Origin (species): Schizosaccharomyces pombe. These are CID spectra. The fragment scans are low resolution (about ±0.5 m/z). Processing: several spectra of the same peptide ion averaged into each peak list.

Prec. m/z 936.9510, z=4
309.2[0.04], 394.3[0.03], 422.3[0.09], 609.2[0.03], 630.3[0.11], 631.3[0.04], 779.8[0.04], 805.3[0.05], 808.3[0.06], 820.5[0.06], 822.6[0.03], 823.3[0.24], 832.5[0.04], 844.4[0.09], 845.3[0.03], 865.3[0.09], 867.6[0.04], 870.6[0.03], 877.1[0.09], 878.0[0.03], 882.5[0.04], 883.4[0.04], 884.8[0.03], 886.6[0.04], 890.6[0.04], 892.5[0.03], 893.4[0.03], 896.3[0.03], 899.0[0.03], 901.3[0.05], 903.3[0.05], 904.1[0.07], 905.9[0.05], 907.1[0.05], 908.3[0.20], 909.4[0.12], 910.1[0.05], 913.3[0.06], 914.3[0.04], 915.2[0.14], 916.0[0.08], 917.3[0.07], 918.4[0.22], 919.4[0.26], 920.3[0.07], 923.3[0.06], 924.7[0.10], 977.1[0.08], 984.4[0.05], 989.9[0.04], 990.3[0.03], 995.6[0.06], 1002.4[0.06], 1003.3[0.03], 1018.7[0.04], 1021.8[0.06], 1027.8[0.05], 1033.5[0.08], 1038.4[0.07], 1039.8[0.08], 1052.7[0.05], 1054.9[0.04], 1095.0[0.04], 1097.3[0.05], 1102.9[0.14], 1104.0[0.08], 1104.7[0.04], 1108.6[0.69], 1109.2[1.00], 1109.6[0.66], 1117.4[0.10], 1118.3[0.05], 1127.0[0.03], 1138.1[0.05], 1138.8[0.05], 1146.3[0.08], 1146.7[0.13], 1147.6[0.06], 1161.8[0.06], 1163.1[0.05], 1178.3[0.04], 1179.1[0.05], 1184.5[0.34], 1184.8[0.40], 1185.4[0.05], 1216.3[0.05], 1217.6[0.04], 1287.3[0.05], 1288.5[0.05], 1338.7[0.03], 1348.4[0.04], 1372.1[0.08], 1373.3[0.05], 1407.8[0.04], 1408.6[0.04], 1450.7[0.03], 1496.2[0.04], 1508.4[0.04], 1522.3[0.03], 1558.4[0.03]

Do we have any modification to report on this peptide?
Yes. The peptide carries the following: carbamidomethylation on C14.

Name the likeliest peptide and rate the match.
GHNIPALDIASGNC[+57.0215]HITSQNHGYAVDASTLPAEWK - confident

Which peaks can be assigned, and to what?
1108.6 (y31+++), 1184.5 (y33+++), 823.3 (y22-H2O+++ or y15++), 915.2 (y25+++ or b26+++), 1102.9 (y31-H2O+++ or y31-NH3+++), 1146.7 (b12+), 630.3 (y5+), 1117.4 (y10+), 877.1 (b25+++), 844.4 (y7+), 422.3 (b4+), 1372.1 (y25++ or b26++), 1147.6 (b12+ 13C), 1118.3 (y10+ 13C), 1163.1 (y21++), 631.3 (y5+ 13C), 309.2 (b3+), 1558.4 (b30++), 1450.7 (y13+), 845.3 (y7+ 13C)